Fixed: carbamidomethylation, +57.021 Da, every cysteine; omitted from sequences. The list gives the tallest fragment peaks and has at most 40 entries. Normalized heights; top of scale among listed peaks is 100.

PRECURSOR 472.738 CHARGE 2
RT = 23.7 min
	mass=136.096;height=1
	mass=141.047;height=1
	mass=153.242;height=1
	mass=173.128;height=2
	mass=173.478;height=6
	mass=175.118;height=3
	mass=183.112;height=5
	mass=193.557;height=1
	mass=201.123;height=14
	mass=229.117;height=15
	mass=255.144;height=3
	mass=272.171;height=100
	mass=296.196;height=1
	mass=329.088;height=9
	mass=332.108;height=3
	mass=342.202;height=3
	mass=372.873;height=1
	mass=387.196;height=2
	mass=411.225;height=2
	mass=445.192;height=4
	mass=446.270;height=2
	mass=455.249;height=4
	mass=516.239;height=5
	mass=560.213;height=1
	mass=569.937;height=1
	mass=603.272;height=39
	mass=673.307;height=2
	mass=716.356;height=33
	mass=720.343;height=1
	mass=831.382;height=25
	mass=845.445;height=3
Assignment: LDISEDPR (confidence 0.99)
Mods: none | Formula: C39H65N11O16 | Calculated monoisotopic mass: 943.4611 Da | Explained intensity: 86% | Bond coverage: 7 of 7 | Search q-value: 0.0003 | Observed mass: 943.461 Da
Matched peaks:
  175.118 y1
  201.123 a2
  229.117 b2
  255.144 y2-17
  272.171 y2
  332.108 int(SED)
  342.202 b3
  387.196 y3
  411.225 b4-18
  445.192 int(DISE)
  516.239 y4
  603.272 y5
  673.307 b6
  716.356 y6
  831.382 y7

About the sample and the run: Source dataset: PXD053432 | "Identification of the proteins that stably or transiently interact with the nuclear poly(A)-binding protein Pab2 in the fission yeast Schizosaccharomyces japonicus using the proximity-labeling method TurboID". Derived from Schizosaccharomyces japonicus. Conditions of this sample: material: vegetative cells; genotype: Pab2-TurboID fusion; treatment: bait: Pab2-TurboID proximity labeling; extract: streptavidin enrichment of biotinylated proteins. For digestion, trypsin was used. These are HCD spectra acquired on Orbitrap Fusion.